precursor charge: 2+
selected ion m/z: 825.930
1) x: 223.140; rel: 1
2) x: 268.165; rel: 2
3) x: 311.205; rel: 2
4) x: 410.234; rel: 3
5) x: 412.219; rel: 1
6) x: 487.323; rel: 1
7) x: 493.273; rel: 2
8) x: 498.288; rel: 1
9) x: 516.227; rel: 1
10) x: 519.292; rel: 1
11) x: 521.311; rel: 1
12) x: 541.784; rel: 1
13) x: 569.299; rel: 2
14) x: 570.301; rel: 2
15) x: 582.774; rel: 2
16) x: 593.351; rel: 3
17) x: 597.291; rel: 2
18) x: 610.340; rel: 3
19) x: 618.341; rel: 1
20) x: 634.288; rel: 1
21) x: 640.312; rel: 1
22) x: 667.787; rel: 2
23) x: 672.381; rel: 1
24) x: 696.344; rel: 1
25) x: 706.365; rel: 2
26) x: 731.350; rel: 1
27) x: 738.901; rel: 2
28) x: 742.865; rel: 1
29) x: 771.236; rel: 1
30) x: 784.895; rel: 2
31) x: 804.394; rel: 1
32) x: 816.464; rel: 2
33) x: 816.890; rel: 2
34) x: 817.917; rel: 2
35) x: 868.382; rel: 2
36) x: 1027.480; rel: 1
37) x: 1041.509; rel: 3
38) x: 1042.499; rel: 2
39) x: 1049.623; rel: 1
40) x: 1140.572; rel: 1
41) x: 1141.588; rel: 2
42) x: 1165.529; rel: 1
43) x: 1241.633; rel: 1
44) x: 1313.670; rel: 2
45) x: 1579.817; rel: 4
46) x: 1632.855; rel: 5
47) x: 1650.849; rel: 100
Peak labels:
487.323 y4
1041.509 y9
1140.572 y10
1241.633 y11
706.365 y13^2+
1579.817 y15
410.234 b5
493.273 b6-H2O
1650.849 prec
Ranking:
#1 APAVATVGSIC(cam)DLNLK with a sodium ion in place of a proton (+21.982 Da) (unlocalised): 40%

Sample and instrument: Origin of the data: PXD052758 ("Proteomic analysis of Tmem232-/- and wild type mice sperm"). This sample is of Mus musculus origin. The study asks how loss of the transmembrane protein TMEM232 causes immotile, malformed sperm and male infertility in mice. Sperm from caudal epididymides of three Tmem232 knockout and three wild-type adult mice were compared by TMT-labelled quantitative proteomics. Conditions of this sample: material: sperm from caudal epididymis; time: 8 weeks old; multiplexed genotypes: Tmem232 knockout and wild type. Enzyme used for proteolysis: trypsin. What were the spectra measured on? timsTOF Pro. Note that fragments of known charge are reported as if singly charged.